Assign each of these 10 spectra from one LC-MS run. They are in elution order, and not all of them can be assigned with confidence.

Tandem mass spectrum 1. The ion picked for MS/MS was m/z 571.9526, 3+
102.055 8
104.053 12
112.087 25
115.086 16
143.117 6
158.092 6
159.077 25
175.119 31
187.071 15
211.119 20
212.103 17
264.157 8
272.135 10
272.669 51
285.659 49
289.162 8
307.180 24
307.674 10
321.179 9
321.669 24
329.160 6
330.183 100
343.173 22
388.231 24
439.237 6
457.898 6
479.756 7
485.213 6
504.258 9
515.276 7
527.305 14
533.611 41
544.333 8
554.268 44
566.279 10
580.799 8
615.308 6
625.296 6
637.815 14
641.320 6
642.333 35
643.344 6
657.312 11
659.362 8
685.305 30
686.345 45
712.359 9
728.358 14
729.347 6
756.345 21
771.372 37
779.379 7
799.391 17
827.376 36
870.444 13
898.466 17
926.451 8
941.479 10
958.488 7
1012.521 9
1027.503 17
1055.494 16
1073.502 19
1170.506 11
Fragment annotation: no assignments
Possible peptides: none found

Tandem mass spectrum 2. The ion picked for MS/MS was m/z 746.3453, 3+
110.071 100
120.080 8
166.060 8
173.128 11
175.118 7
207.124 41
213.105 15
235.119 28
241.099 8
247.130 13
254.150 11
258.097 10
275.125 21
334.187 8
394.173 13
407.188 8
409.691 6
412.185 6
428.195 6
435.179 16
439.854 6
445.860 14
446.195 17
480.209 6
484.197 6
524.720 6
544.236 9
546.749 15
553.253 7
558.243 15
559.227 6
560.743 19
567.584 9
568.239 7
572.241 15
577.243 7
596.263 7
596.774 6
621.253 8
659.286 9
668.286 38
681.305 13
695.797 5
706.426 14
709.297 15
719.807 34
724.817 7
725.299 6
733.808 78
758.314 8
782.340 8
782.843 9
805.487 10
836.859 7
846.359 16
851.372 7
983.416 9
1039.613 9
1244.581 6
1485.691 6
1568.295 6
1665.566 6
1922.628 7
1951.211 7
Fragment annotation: no assignments
Possible peptides: not identified

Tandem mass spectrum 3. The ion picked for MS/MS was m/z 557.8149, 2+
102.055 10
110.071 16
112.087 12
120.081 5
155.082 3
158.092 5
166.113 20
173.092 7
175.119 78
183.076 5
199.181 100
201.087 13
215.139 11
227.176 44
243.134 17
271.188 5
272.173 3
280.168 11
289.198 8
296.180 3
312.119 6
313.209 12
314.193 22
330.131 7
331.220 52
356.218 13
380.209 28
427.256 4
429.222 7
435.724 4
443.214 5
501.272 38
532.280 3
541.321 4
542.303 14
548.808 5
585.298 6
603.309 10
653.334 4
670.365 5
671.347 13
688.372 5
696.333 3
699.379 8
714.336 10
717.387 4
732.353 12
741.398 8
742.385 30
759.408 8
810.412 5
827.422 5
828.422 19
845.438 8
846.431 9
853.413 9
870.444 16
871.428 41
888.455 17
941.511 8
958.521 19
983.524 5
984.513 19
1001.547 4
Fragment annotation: y1 +R (175.119); y2 +R (331.220); y4++ +LD (280.168); y5 +E (688.372); y6 +A (759.408); y6++ (380.209); y7 +E (888.455); y8 +L (1001.547); y8++ (501.272); b2 +LL (227.176); b3 +E (356.218); b4 +A (427.256); y1-NH3 (158.092); y2-H2O (313.209); y2-NH3 (314.193); y3-NH3 (429.222); y4-H2O (541.321); y4-NH3 (542.303); y5-H2O (670.365); y5-NH3 (671.347); y6-H2O (741.398); y6-NH3 (742.385); y7-H2O (870.444); y7-NH3 (871.428); y7-H2O++ (435.724); y8-H2O (983.524); y8-NH3 (984.513); a2 (199.181); precursor-H2O++ (548.808); EA-CO internal (173.092); EA-H2O internal (183.076); EA internal (201.087); LE-CO internal (215.139); LE internal (243.134); EAE-H2O internal (312.119); EAE internal (330.131); LEAE internal (443.214); Imm-E (102.055); Imm-R-NH3 (112.087)
Possible peptides:
- LLEAELDRR - very high, 98%
Molecular formula: C47H83N15O16; Source protein: Methylmalonyl Co-A mutase-associated GTPase MeaB (meaB, A0A558G8S4); Order taken from the database: L6-D7

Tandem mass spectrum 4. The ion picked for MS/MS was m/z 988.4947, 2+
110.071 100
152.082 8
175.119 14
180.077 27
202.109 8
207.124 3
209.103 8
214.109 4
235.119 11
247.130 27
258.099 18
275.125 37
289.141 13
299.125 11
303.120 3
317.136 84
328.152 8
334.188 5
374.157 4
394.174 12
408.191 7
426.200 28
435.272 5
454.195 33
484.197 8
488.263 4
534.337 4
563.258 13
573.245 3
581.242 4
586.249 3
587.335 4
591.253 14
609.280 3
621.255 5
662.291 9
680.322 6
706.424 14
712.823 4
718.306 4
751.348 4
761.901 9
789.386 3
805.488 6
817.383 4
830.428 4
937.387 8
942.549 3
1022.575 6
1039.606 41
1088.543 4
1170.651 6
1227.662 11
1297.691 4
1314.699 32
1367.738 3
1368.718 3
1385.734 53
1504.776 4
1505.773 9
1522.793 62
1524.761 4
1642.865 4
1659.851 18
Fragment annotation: no assignments
Possible peptides: not identified

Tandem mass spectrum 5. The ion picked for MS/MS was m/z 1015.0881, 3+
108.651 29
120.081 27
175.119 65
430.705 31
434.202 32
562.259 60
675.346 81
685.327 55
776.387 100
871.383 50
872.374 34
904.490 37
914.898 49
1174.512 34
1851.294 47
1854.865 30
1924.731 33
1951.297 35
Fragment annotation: no assignments
Possible peptides: not identified

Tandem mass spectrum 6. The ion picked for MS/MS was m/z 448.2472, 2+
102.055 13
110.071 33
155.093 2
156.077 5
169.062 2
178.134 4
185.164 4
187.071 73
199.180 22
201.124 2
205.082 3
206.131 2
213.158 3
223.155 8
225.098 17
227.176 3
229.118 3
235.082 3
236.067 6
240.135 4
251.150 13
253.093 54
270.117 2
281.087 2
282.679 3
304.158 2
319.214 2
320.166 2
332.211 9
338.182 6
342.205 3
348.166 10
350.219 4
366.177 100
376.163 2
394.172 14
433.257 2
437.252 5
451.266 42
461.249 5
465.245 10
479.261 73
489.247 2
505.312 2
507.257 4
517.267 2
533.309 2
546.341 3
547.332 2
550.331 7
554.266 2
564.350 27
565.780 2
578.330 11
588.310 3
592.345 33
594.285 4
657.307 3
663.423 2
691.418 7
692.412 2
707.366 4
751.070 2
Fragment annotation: y2 +EG (205.082); b2 +LL (227.176); b3 +D (342.205); b4 +H (479.261); b4++ (240.135); b5 +L (592.345); b6 +V (691.418); y2-H2O (187.071); b4-H2O (461.249); a2 (199.180); a4 (451.266); a5 (564.350); a6 (663.423); HLV internal (350.219); LDH internal (366.177); DHLV internal (465.245); Imm-E (102.055); Imm-H (110.071)
Possible peptides:
- LLDHLVEG - low, 40%

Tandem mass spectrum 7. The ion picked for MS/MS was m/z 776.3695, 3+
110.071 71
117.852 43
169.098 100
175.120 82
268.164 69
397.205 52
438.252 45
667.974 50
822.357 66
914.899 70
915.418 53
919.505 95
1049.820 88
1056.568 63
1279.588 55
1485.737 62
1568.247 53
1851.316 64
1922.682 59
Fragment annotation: no assignments
Possible peptides: no confident match

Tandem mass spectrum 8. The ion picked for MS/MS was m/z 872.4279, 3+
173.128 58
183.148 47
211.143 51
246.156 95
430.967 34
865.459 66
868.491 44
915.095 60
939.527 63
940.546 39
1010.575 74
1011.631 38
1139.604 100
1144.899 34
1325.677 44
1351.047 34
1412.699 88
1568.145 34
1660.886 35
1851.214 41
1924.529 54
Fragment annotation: no assignments
Possible peptides: no peptide assigned

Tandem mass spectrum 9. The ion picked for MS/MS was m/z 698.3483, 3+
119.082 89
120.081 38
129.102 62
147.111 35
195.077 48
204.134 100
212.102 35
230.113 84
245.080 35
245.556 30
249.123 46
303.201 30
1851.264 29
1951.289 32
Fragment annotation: y1 +K (147.111); y2 +G (204.134); y3 +V (303.201); b2 +TQ (230.113); y1-H2O (129.102); b2-H2O (212.102); Imm-F (120.081)
Possible peptides:
- TQEFVDELDDKLDEIVGK - low, 60%

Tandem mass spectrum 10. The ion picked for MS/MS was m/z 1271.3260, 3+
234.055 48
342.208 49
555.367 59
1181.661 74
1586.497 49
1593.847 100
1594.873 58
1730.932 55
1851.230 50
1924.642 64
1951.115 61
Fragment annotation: y5 (555.367); y11 (1181.661); y15 (1593.847); y16 +H (1730.932)
Possible peptides:
- QSLLDAPIIEKGDYEYFVHPISDGVPMLEPGLLR - low, 60%

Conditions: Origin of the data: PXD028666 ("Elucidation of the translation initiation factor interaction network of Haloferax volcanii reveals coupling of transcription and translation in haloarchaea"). The sample was prepared from Haloferax volcanii. The proteins were cleaved with trypsin. Measured on LTQ Orbitrap Velos (HCD).